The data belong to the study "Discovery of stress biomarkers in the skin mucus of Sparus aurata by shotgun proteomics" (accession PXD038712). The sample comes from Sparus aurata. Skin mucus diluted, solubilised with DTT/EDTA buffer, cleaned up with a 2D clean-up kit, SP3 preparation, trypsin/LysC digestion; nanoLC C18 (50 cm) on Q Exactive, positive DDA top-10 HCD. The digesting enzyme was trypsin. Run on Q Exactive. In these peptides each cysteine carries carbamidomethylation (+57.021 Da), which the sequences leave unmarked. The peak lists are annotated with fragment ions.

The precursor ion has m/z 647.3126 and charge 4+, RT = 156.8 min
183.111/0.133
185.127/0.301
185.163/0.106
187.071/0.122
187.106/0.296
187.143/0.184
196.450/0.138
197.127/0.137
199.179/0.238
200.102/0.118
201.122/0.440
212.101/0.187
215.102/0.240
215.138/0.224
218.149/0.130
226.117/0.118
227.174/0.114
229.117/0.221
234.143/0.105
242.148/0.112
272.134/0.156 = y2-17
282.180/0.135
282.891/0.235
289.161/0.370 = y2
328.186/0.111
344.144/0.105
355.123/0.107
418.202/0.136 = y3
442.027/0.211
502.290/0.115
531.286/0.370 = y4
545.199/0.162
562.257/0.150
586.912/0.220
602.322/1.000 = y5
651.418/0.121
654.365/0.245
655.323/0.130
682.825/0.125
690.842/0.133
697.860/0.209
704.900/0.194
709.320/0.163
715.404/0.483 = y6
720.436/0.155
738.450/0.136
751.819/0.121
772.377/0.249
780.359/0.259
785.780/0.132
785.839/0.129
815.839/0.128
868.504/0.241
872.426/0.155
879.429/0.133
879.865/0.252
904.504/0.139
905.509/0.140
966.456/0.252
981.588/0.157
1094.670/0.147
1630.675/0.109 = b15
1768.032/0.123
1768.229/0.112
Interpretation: SNM[Oxidation]SDLGQSLYAM[Oxidation]AEQLIALENR, highly likely
Mods: oxidation on M3 and oxidation on M13
Elemental formula: C107H176N30O40S2
Calculated mass: 2585.2102 Da
Mass error: +4.3 ppm
Bonds covered: 6 of 22
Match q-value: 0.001
Protein match: Complement C1q-like protein 4 (LOC115590163, A0A671VUP3)
Position in protein: 6-28
Taxon: Sparus aurata
Precursor neutral mass: 2585.221 Da
Stretches of unproven order: S1-E15, Q16-L17, N22-R23